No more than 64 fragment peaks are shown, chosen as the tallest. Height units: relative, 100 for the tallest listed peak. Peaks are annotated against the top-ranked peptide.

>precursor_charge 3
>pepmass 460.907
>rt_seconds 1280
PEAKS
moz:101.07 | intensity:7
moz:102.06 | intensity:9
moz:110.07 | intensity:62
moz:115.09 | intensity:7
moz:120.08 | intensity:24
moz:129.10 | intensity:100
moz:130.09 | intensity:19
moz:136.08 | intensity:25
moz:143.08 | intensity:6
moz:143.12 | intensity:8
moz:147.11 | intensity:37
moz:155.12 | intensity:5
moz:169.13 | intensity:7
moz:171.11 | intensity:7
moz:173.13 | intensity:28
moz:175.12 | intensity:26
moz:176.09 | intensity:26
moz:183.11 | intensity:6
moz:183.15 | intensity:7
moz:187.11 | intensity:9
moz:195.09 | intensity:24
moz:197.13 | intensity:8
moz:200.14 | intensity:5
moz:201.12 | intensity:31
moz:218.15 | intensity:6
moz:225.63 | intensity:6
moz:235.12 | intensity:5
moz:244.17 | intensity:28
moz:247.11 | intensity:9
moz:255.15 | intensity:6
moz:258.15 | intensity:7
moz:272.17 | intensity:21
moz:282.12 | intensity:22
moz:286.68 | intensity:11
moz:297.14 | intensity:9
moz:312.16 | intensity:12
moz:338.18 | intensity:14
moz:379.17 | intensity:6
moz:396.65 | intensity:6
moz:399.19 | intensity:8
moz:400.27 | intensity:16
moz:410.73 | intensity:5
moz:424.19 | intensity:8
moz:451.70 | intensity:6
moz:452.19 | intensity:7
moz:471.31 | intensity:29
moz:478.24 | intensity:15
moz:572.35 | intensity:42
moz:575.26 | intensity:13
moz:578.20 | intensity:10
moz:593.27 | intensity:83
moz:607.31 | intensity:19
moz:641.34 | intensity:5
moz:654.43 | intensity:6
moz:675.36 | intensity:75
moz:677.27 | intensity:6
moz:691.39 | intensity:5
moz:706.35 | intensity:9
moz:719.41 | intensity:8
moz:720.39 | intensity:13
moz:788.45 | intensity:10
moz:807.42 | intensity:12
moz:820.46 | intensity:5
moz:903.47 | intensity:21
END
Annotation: 129.10 is y1-18; 593.27 is b5; 675.36 is y5; 147.11 is y1; 136.08 is imm(Y); 903.47 is y7; 130.09 is y1-17; 478.24 is b4; 338.18 is y5(2+); 575.26 is b5-18; 788.45 is y6; 102.06 is imm(E); 706.35 is b6; 297.14 is b5(2+)
Best hit: ASRYDLGWERK
Posterior probability: 0.90
Modifications: none
Chemical formula: C61H93N19O18
Theoretical neutral mass: 1379.6946 Da
Intensity explained: 40%
Precursor neutral mass: 1379.699 Da
Order taken from the database: A1-Y4, G7-R10

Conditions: The enzyme used for digestion was trypsin. Instrument = Q Exactive HF-X.